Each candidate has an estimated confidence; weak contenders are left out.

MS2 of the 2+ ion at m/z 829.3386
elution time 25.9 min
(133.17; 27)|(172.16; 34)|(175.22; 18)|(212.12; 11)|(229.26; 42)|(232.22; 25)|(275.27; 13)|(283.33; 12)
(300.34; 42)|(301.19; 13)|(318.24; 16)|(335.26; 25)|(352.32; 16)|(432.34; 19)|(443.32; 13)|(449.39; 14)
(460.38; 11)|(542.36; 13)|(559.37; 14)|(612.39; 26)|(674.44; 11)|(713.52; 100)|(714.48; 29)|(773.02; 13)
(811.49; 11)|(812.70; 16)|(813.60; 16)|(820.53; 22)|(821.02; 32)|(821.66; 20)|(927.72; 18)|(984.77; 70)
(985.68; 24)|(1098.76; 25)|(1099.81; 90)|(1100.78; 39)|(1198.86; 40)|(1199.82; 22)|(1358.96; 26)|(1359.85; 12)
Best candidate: NGGAC[Carbamidomethyl]VDGVN[Deamidated]TYNC[Carbamidomethyl]R
Confidence in the match: 0.95
Lower-ranked matches: none in contention
PTMs: carbamidomethylation on C5, deamidation on N10 and carbamidomethylation on C14
Share of listed intensity explained: 80%
Backbone bonds with an ion: 12 of 14
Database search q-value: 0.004
Measured neutral mass: 1656.663 Da
Order taken from the database: N1-G2, V9-N10
Assignments:
b2	172.16
y1	175.22
b3-NH3	212.12
b3	229.26
b4-NH3	283.33
b4	300.34
y2-NH3	318.24
y2	335.26
a5 or y3-NH3	432.34
b5-NH3	443.32
y3	449.39
b5	460.38
b6-NH3	542.36
b6	559.37
y4	612.39
b7	674.44
y5	713.52
y6-NH3	811.49
b9-H2O	812.70
b9-NH3	813.60
parent-H2O++	820.53
y7	927.72
y8	984.77
y8 isotope	985.68
y9	1099.81
y9 isotope	1100.78
y10	1198.86
y10 isotope	1199.82
y11	1358.96
y11 isotope	1359.85

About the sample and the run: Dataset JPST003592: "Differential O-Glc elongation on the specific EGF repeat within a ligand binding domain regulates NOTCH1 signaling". Species listed for the study: Homo sapiens and Mus musculus. Digestion was done with trypsin. Spectra were acquired by HCD fragmentation; the instrument was Orbitrap Fusion. Expect fragment mass errors of up to 0.5 m/z.